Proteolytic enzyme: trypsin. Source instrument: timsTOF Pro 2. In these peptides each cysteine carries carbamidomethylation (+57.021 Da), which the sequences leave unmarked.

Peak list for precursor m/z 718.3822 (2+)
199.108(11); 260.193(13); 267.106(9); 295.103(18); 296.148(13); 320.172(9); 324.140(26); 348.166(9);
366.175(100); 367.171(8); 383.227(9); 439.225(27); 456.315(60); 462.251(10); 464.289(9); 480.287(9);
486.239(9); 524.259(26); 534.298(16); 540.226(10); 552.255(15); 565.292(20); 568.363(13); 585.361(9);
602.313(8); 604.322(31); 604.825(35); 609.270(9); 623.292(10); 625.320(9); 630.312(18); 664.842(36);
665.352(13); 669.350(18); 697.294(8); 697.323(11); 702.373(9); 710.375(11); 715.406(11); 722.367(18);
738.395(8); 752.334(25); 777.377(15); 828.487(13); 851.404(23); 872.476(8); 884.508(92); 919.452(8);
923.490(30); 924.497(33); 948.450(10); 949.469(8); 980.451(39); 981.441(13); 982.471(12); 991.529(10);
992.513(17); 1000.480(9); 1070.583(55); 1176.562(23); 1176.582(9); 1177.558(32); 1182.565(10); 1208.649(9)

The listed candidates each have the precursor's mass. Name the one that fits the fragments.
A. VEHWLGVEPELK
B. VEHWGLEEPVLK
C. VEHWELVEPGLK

B; VEHWGLEEPVLK. Matching b and y ions: 10 for A, 13 for B and 7 for C.

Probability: 99%
Assigned peaks:
ion	m/z
b3	366.175
y8	884.508
y4	456.315
y9	1070.583
b8	980.451
y10^2 iso1	604.825
b10 iso1	1177.558
y10^2	604.322
a4	524.259
b7	851.404
b10	1176.562
b6	722.367
b4	552.255
y2	260.193
b3-H2O	348.166
y5	585.361
int. EH	267.106
b5	609.270